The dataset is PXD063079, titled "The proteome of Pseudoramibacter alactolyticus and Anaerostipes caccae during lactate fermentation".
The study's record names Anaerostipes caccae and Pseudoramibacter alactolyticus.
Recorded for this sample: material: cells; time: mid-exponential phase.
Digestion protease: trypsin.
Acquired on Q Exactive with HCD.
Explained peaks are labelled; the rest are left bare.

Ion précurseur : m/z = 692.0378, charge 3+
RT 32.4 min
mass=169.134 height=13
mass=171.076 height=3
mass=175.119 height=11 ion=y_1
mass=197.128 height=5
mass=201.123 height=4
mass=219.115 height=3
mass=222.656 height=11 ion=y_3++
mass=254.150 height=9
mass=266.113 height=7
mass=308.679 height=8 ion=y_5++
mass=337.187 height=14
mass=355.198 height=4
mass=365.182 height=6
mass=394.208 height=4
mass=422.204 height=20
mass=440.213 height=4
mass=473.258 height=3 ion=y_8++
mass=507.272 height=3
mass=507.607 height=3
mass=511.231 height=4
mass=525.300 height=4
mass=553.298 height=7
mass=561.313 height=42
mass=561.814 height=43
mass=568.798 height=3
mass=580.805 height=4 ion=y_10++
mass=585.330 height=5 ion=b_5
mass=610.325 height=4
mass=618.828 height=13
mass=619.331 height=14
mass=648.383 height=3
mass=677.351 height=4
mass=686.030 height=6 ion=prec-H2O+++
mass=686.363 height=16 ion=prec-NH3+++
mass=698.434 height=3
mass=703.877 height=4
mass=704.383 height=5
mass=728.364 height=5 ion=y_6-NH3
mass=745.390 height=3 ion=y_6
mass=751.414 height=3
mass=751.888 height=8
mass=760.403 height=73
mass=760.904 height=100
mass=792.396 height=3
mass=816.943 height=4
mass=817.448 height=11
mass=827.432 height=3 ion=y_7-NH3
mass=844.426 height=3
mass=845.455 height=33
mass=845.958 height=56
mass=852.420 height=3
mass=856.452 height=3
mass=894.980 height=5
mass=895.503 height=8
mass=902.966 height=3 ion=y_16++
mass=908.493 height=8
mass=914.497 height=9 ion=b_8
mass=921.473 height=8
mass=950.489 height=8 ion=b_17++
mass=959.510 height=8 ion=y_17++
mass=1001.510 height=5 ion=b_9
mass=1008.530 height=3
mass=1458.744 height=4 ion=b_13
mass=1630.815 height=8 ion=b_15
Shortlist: {"RISEVISESQTVEGDLRR": "99%"}
Modifications: none | Calculated mass: 2073.0814 Da | Precursor error: +4.9 ppm | Explained intensity: 17% | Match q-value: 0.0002 | From protein: Small ribosomal subunit protein uS13 (rpsM, B0MGW1) | Protein's organism: Anaerostipes caccae | Neutral mass: 2073.092 Da